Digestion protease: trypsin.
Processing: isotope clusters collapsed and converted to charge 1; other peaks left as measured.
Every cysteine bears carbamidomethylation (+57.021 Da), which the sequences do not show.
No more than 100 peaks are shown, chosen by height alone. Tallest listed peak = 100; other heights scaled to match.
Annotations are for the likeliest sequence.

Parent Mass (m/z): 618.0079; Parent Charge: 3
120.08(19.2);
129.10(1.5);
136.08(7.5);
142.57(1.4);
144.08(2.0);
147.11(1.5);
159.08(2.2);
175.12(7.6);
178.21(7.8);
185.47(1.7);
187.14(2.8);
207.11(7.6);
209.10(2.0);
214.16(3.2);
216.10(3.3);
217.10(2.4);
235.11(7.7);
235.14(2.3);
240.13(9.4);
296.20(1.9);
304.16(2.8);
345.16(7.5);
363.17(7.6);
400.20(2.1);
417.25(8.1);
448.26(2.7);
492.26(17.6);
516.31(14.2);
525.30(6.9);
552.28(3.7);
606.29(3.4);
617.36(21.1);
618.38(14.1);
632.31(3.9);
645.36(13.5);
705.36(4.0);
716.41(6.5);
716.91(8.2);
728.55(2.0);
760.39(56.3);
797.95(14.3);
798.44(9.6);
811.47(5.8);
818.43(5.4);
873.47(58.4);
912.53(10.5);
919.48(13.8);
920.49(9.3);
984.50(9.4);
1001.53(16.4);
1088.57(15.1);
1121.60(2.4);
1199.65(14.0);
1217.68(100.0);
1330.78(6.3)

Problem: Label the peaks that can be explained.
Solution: y1 +R 175.12, y4 +SSV 448.26, y7 +HLL 811.47, y8 +T 912.53, y9^2 +H 525.30, y11 +PA 1217.68, y12 +I 1330.78, y13^2 +T 716.41, y14^2 +Y 797.95, b2 +AS 159.08, y11-18 1199.65, b3-18 240.13, imm Y 136.08, y13^2 13C 716.91, y14^2 13C 798.44

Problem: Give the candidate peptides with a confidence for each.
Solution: ASVYTIPAHTHLLSSVR
ID confidence: 0.99

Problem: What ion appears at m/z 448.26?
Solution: That's y4 at m/z 448.26, in other words the last 4 residues (SSVR), charge 1+.

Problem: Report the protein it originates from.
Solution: U4/U6 small nuclear ribonucleoprotein Prp4 (LOC113506271, A0A7E5WWN2, Trichoplusia ni), residues 458 to 474.

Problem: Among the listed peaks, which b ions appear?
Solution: b2.